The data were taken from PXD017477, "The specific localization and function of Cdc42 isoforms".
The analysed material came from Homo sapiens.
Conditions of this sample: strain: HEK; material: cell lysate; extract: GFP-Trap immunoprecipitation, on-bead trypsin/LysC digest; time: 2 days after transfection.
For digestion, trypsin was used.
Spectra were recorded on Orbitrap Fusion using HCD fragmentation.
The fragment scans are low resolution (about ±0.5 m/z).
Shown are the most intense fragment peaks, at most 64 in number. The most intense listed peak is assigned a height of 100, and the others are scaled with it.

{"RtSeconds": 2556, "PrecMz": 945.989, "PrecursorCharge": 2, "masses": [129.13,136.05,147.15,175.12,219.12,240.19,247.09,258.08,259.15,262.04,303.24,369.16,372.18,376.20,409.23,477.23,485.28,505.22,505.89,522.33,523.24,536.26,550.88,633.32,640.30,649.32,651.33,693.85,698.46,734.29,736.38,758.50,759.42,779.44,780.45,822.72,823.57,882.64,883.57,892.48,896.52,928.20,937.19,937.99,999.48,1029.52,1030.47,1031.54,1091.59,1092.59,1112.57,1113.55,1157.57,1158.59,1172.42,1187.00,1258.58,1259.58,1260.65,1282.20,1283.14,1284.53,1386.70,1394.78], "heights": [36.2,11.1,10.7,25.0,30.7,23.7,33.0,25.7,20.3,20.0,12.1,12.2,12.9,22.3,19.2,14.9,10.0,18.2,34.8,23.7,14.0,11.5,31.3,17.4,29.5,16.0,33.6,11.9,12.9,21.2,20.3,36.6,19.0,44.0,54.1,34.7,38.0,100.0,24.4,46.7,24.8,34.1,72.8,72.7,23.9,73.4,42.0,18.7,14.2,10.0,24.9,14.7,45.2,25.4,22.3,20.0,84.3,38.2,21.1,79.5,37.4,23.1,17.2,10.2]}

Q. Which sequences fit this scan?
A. VFEEKTQHLQELFSR
Assignment confidence: confident, 99%
Other candidates: none

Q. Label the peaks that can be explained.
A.
- 175.12: y1
- 219.12: a2
- 247.09: b2
- 262.04: y2
- 376.20: b3
- 409.23: y3
- 477.23: a4
- 505.22: b4
- 522.33: y4
- 633.32: b5
- 651.33: y5
- 693.85: y11²⁺
- 734.29: b6
- 758.50: y12²⁺
- 779.44: y6
- 892.48: y7
- 896.52: y14²⁺
- 937.19: parent-H2O²⁺
- 999.48: b8
- 1029.52: y8
- 1030.47: y8 13C
- 1112.57: b9
- 1113.55: b9 13C
- 1157.57: y9
- 1158.59: y9 13C
- 1258.58: y10
- 1259.58: y10 13C
- 1386.70: y11

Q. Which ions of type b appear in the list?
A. b2, b3, b4, b5, b6, b8 and b9.

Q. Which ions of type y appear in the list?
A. y1, y2, y3, y4, y5, y6, y7, y8, y9, y10, y11, y12 and y14.

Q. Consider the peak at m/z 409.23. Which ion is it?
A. m/z 409.23: y3, the last 3 residues (FSR), charge 1+.